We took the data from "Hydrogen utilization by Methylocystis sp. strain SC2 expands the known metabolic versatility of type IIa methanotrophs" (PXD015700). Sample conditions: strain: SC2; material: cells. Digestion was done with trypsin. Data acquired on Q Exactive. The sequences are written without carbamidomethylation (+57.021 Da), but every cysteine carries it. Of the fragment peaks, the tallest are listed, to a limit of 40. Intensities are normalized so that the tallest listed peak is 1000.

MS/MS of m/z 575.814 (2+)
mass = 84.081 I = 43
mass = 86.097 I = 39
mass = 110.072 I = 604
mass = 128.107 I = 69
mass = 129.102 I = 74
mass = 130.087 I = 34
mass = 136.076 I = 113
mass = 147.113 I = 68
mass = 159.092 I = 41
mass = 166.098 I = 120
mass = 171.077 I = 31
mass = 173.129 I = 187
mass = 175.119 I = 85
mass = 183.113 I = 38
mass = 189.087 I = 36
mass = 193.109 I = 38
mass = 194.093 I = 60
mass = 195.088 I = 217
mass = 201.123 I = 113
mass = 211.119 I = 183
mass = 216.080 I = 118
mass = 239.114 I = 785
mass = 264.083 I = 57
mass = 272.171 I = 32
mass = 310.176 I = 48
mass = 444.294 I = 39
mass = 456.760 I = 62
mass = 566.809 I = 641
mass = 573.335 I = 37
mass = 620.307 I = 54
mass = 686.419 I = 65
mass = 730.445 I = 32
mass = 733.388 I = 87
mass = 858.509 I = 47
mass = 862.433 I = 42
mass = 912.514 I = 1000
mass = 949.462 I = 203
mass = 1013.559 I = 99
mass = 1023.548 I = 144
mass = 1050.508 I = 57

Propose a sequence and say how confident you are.
HTPEIEAVVR [very high]

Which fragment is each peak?
86.097: Imm-L/I; 110.072: Imm-H; 175.119: y(1); 211.119: a(2); 239.114: b(2); 444.294: y(4); 456.760: y(8)++; 566.809: precursor-H2O++; 573.335: y(5); 686.419: y(6); 912.514: y(8); 1013.559: y(9)

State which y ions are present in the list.
y1, y4, y5, y6, y8 and y9.